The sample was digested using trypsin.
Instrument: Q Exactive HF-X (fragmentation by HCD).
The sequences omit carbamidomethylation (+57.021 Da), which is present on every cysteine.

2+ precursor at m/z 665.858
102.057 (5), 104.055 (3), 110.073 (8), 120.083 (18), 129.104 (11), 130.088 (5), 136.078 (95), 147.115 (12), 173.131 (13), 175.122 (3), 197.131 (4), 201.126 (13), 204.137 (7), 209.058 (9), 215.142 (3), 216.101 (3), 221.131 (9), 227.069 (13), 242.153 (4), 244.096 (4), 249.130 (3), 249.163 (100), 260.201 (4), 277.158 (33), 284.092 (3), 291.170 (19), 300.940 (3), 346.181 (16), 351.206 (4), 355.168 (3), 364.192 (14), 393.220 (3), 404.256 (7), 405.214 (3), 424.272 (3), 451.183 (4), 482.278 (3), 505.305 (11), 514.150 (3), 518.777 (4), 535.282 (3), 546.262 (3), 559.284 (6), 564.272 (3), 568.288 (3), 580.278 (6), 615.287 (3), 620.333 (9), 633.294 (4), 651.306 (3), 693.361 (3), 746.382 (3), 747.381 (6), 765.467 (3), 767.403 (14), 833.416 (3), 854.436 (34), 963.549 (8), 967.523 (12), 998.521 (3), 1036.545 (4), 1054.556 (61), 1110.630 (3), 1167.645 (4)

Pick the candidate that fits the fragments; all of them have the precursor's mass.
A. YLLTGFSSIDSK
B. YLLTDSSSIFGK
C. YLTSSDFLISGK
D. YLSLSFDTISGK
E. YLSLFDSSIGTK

The answer is D.

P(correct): 99%
Fragment assignments:
y1	147.115
y2	204.137
y3	291.170
y4	404.256
y5	505.305
y6	620.333
y7	767.403
y8	854.436
y9	967.523
y10	1054.556
y11	1167.645
b2	277.158
b3	364.192
y1-H2O	129.104
y1-NH3	130.088
y10-H2O	1036.545
y10-H2O++	518.777
b3-H2O	346.181
a2	249.163
int LS-CO	173.131
int TI-H2O	197.131
int LS	201.126
int TI	215.142
F immonium	120.083
Y immonium	136.078